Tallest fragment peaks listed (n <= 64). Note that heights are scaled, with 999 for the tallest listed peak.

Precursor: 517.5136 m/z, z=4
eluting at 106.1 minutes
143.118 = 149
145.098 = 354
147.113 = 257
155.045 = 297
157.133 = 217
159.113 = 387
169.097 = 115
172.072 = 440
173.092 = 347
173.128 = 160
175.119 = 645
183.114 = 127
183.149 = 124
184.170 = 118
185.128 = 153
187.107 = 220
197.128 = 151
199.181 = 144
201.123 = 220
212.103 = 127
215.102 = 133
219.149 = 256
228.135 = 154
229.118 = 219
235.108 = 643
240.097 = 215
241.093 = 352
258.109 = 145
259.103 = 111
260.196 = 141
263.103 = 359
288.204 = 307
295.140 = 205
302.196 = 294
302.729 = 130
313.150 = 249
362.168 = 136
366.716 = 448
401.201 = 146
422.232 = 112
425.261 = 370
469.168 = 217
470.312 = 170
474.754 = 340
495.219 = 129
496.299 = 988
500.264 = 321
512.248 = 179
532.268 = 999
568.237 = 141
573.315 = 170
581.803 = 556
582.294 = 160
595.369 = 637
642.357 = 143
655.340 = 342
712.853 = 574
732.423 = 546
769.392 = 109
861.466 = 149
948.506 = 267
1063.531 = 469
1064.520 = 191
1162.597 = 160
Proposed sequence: GNSVTAIDFVDSEHVAHIR (0.99)
PTMs: none | Theoretical neutral mass: 2066.0181 Da | Precursor mass error: +3.5 ppm | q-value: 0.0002 | Organism: Caenorhabditis elegans | Neutral mass: 2066.025 Da
Ions assigned:
ion	m/z
int(TA-CO)	145.098
b2-NH3	155.045
int(AI-CO)	157.133
int(SV-CO)	159.113
int(SV-H2O)	169.097
b2	172.072
int(TA)	173.092
int(VT-CO)	173.128
y1	175.119
int(VT-H2O)	183.114
int(AI)	185.128
int(SV)	187.107
int(VT)	201.123
int(VD)	215.102
int(ID)	229.118
int(DF-CO)	235.108
b3-H2O	241.093
b3	259.103
int(DF)	263.103
y2	288.204
y6(2+)	366.716
int(TAID)	401.201
y7-H2O(2+)	422.232
y3	425.261
int(DSEH)	469.168
y8(2+)	474.754
y4	496.299
b6-H2O	512.248
y9(2+)	532.268
y10(2+)	581.803
y5	595.369
y11(2+)	655.340
y12(2+)	712.853
y6	732.423
y13(2+)	769.392
y7	861.466
y8	948.506
y9	1063.531
y10	1162.597

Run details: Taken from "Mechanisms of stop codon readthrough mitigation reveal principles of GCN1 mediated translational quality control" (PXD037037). The study's record names Caenorhabditis elegans and Homo sapiens. The protease here was trypsin. Data were collected with HCD fragmentation on Q Exactive HF.